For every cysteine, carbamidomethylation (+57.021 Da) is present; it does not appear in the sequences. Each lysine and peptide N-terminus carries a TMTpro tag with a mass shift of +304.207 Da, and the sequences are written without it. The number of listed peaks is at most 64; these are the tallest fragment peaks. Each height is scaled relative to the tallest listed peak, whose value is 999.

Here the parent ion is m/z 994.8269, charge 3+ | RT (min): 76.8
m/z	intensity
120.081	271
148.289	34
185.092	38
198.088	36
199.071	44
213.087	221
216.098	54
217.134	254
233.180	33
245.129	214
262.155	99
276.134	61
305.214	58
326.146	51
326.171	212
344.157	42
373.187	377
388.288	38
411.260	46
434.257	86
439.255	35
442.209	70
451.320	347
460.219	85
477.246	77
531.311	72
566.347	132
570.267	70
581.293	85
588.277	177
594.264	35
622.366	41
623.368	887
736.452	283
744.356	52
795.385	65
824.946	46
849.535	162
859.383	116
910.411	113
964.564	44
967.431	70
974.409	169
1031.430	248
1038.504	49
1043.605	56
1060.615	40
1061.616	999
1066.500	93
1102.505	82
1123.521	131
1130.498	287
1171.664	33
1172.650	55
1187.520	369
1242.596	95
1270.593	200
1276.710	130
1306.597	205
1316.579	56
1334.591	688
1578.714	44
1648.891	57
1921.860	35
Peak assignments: 451.320 is y1 +K | 566.347 is y2 +D | 623.368 is y3 +G | 736.452 is y4 +I | 849.535 is y5 +L | 964.564 is y6 +D | 1061.616 is y7 +P | 531.311 is y7(2+) | 1276.710 is y9 +SQ | 1648.891 is y12 +PFQ | 824.946 is y12(2+) | 434.257 is b1 +E | 581.293 is b2 +M(ox) | 744.356 is b3 +Y | 859.383 is b4 +D | 974.409 is b5 +D | 1031.430 is b6 +G | 1130.498 is b7 +V | 1187.520 is b8 +G | 1334.591 is b9 +F | 1578.714 is b11 +PF | 1921.860 is b14 +QSQ | 1043.605 is y7-H2O | 1171.664 is y8-H2O | 1172.650 is y8-NH3 | 795.385 is b4-CH4SO | 910.411 is b5-CH4SO | 967.431 is b6-CH4SO | 1066.500 is b7-CH4SO | 1123.521 is b8-CH4SO | 1270.593 is b9-CH4SO | 1316.579 is b9-H2O | 1102.505 is a7 | 1306.597 is a9 | 185.092 is internal PD-CO | 198.088 is internal QS-H2O | 213.087 is internal PD | 216.098 is internal QS | 217.134 is internal FP-CO | 245.129 is internal FP | 276.134 is internal FQ | 326.146 is internal QSQ-H2O | 326.171 is internal PDL | 344.157 is internal QSQ | 373.187 is internal PFQ | 439.255 is internal PDLI | 460.219 is internal PFQS | 588.277 is internal PFQSQ | 120.081 is F immonium | 305.214 is intact tag
Top candidate: EM(ox)YDDGVGFPFQSQPDLIGDK
Confidence: 99%
PTMs: oxidation on M2
Calculated monoisotopic mass: 2981.4614 Da
Error: -0.8 ppm
Bonds covered: 18 of 20
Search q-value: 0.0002
Protein: Protein O-GlcNAcase (Oga, Q9EQQ9)
Protein positions: 734-754
Order taken from the database: P10-F11, S13-Q14

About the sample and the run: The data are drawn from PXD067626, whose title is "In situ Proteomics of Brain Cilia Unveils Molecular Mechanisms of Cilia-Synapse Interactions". Taxonomy: Mus musculus. Recorded for this sample: extract: streptavidin-enriched biotinylated proteins; fraction: fraction 5. Proteolysis was carried out with trypsin. The technique used to fragment the peptides was HCD.